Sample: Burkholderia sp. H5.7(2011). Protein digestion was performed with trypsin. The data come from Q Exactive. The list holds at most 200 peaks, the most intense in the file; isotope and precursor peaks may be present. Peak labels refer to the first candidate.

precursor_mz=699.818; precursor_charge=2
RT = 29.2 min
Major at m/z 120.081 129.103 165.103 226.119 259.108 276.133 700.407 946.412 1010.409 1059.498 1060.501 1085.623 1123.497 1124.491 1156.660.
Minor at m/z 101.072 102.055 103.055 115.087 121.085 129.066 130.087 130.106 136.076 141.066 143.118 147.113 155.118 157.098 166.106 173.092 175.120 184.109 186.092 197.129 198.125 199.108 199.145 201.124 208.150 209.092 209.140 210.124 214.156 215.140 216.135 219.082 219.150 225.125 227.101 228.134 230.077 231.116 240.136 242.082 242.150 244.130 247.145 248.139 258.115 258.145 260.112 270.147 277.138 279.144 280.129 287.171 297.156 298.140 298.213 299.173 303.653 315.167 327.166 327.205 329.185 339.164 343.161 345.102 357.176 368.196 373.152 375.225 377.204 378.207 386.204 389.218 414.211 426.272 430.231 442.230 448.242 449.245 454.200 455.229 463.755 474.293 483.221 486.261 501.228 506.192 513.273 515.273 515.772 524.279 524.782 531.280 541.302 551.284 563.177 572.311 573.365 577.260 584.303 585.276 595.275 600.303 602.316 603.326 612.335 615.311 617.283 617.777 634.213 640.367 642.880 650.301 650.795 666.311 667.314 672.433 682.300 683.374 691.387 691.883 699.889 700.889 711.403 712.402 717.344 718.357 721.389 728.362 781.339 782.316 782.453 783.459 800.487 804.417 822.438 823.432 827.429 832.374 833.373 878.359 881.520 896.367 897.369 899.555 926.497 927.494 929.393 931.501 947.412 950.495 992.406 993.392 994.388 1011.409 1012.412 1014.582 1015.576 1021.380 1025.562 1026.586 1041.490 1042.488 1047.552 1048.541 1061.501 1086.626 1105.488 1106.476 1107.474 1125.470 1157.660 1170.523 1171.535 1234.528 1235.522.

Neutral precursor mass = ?
Evaluating 2 × (m/z − 1.00728) gives 1397.621 Da.

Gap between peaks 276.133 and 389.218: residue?
The two peaks differ by 113.085; this matches leucine or isoleucine (L/I), residue mass 113.084.

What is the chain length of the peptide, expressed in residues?
Number of residues: 12.

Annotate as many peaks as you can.
- 101.07: immonium Q
- 102.06: immonium E
- 120.08: immonium F
- 121.09: immonium F iso1
- 129.10: y1-H2O
- 130.09: y1-NH3
- 130.11: y1-H2O iso1
- 147.11: y1
- 173.09: int(AT)
- 214.16: int(QL-CO)
- 228.13: int(LN)
- 230.08: int(ND)
- 242.15: int(QL)
- 248.14: a2
- 258.15: y2-H2O
- 259.11: b2-NH3
- 260.11: b2-NH3 iso1
- 276.13: b2
- 277.14: b2 iso1
- 343.16: int(LND)
- 345.10: int(NDD)
- 377.20: y3
- 378.21: y3 iso1
- 389.22: b3
- 430.23: y4-H2O
- 448.24: y4
- 449.25: y4 iso1
- 531.28: y5-CH4SO
- 577.26: y5-H2O
- 595.28: y5
- 602.32: y6-CH4SO
- 666.31: y6
- 667.31: y6 iso1
- 717.34: y7-CH4SO
- 781.34: y7
- 878.36: y8-H2O
- 896.37: y8
- 897.37: y8 iso1
- 946.41: y9-CH4SO
- 947.41: y9-CH4SO iso1
- 992.41: y9-H2O
- 993.39: y9-NH3
- 994.39: y9-NH3 iso1
- 1010.41: y9
- 1011.41: y9 iso1
- 1012.41: y9 iso2
- 1059.50: y10-CH4SO
- 1060.50: y10-CH4SO iso1
- 1061.50: y10-CH4SO iso2
- 1105.49: y10-H2O
- 1106.48: y10-NH3
- 1107.47: y10-NH3 iso1
- 1123.50: y10
- 1124.49: y10 iso1

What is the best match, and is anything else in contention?
1) FQLNDDAM[Oxidation]ATEK: 0.99

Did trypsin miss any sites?
No missed cleavages.

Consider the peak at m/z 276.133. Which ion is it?
Peak m/z 276.133 -> b2: the first 2 residues (FQ), charge 1+.